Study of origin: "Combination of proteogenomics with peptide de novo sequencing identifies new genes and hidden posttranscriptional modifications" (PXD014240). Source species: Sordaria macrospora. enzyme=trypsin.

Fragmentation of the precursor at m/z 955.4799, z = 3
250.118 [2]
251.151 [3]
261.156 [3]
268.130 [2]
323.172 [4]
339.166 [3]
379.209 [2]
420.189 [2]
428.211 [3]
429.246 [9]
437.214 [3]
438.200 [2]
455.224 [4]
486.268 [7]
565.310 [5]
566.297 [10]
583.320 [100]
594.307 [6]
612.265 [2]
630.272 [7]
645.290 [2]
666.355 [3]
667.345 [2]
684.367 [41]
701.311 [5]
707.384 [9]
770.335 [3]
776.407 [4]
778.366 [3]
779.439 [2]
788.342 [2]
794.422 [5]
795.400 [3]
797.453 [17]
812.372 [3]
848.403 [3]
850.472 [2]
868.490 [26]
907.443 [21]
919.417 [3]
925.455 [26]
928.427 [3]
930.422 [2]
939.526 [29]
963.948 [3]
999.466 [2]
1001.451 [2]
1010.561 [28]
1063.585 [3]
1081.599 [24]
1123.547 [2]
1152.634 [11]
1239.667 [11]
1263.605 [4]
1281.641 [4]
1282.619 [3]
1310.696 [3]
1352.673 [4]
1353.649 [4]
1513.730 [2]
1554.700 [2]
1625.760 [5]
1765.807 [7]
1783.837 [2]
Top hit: IHQGSALSMPTSAASDASAAAAALTPGPANK, 99%
Modified residues: none; Molecular formula: C120H198N36O43S; Theoretical neutral mass: 2863.4134 Da; Precursor mass error: +1.6 ppm; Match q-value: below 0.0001
Explained peaks:
| m/z | ion |
|---|---|
| 251.151 | b2 |
| 261.156 | y2 |
| 323.172 | int(PGPA) |
| 379.209 | b3 |
| 428.211 | int(PTSAA) |
| 429.246 | y4 |
| 437.214 | int(PGPAN) |
| 486.268 | y5 |
| 566.297 | y6-NH3 |
| 583.320 | y6 |
| 594.307 | b6 |
| 666.355 | y7-H2O |
| 667.345 | y7-NH3 |
| 684.367 | y7 |
| 707.384 | b7 |
| 776.407 | b8-H2O |
| 779.439 | y8-H2O |
| 794.422 | b8 |
| 797.453 | y8 |
| 850.472 | y9-H2O |
| 868.490 | y9 |
| 907.443 | b9-H2O |
| 919.417 | b20-NH3 2+ |
| 925.455 | b9 |
| 939.526 | y10 |
| 1010.561 | y11 |
| 1063.585 | y12-H2O |
| 1081.599 | y12 |
| 1123.547 | b11 |
| 1152.634 | y13 |
| 1239.667 | y14 |
| 1263.605 | b13-H2O |
| 1281.641 | b13 |
| 1310.696 | y15 |
| 1352.673 | b14 |
| 1625.760 | b17 |
| 1765.807 | b19-H2O |
| 1783.837 | b19 |